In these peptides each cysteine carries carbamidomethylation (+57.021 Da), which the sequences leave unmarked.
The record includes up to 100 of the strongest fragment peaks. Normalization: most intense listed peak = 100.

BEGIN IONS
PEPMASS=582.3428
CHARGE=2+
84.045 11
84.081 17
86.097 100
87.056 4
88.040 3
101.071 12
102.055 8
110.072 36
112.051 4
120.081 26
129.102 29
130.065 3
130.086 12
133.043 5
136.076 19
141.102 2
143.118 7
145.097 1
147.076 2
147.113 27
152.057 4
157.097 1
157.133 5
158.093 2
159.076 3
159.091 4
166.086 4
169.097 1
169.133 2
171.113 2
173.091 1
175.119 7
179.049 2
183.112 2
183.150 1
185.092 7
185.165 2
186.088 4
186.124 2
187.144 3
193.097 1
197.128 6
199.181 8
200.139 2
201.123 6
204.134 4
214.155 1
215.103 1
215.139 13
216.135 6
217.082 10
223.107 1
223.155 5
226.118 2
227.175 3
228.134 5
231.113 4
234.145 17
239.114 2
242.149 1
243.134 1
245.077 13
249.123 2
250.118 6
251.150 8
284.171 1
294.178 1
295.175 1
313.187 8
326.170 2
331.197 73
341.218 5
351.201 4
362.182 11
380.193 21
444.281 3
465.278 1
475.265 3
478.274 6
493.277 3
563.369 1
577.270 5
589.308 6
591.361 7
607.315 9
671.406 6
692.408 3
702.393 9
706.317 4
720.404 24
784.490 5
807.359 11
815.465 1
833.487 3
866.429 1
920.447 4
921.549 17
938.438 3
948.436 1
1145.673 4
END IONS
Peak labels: 147.113 y1, 234.145 y2, 331.197 y3, 444.281 y4, 671.406 y6, 784.490 y7, 921.549 y8, 243.134 b2, 380.193 b3, 493.277 b4, 607.315 b5, 720.404 b6, 833.487 b7, 129.102 y1-H2O, 130.086 y1-NH3, 216.135 y2-H2O, 313.187 y3-H2O, 362.182 b3-H2O, 475.265 b4-H2O, 589.308 b5-H2O, 702.393 b6-H2O, 102.055 a1, 215.139 a2, 465.278 a4, 692.408 a6, 157.097 int(PS-CO), 185.092 int(PS), 199.181 int(LI-CO), 200.139 int(IN-CO), 223.155 int(LH-CO), 227.175 int(LI), 228.134 int(IN), 251.150 int(LH), 341.218 int(INL), 478.274 int(LHIN), 84.045 imm(E-H2O), 84.081 imm(K-NH3), 86.097 imm(L/I), 87.056 imm(N), 110.072 imm(H)
Best candidate: ELHINLIPSK
Probability correct: 0.99
Modified residues: none | Formula: C53H90N14O15 | Precursor mass error: +0.0 ppm | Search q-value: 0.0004 | Species: Mus musculus | Observed mass: 1162.671 Da | Order not fixed by the main ion series: E1-L2

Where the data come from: Sample from Mus musculus. Sample details: strain: NOD; material: pancreatic islets. The enzyme used for digestion was trypsin. Instrument = timsTOF. Where isotope peaks gave a fragment's charge, it was converted to its singly charged m/z.